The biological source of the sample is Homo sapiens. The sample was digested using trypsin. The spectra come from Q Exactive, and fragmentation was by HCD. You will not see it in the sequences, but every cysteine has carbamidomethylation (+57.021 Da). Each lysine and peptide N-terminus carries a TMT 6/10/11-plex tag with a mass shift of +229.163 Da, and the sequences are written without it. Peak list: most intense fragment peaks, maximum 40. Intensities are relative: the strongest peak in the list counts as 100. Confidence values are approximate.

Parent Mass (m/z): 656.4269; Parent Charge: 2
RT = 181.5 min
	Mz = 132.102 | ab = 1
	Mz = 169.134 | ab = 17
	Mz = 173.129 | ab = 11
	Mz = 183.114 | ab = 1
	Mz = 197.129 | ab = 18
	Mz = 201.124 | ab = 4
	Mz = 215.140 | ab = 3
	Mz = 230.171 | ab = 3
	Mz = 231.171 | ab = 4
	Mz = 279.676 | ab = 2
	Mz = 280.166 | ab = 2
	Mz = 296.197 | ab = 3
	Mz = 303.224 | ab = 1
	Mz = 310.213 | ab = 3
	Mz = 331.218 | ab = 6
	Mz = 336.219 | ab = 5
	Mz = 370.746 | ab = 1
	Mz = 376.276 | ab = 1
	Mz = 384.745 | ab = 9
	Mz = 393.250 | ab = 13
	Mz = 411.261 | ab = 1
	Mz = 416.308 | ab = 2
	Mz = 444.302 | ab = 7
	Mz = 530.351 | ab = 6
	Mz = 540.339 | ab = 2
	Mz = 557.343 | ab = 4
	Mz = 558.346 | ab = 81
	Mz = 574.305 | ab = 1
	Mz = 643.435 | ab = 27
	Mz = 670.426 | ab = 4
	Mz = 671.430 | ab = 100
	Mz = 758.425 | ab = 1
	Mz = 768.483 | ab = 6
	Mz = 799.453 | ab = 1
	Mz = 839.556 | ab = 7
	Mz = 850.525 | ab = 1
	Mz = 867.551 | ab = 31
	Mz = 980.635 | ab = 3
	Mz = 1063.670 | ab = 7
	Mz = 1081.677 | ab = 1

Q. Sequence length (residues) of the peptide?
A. Residues: 10.

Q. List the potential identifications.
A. TLNIPVLTVI - 99%

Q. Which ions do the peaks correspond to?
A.
  132.10 y1
  169.13 int(PV-CO)
  173.13 int(TV-CO)
  183.11 int(TV-H2O)
  197.13 int(PV)
  201.12 int(TV)
  215.14 int(LT)
  230.17 intact tag
  231.17 y2
  303.22 a1
  310.21 int(IPV)
  331.22 b1
  411.26 int(PVLT)
  416.31 a2
  444.30 b2
  530.35 a3
  540.34 b3-H2O
  558.35 b3
  643.44 a4
  671.43 b4
  768.48 b5
  839.56 a6
  850.53 b6-NH3
  867.55 b6
  980.64 b7
  1063.67 b8-H2O
  1081.68 b8

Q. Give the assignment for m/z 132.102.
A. m/z 132.102 is assigned as y1, that is, the last residue (I), charge 1+.

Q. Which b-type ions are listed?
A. b1, b2, b3, b4, b5, b6, b7 and b8.

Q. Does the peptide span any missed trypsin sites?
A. No missed cleavages.

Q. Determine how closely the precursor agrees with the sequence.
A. Calculated m/z: 656.4261; error: +1.2 ppm.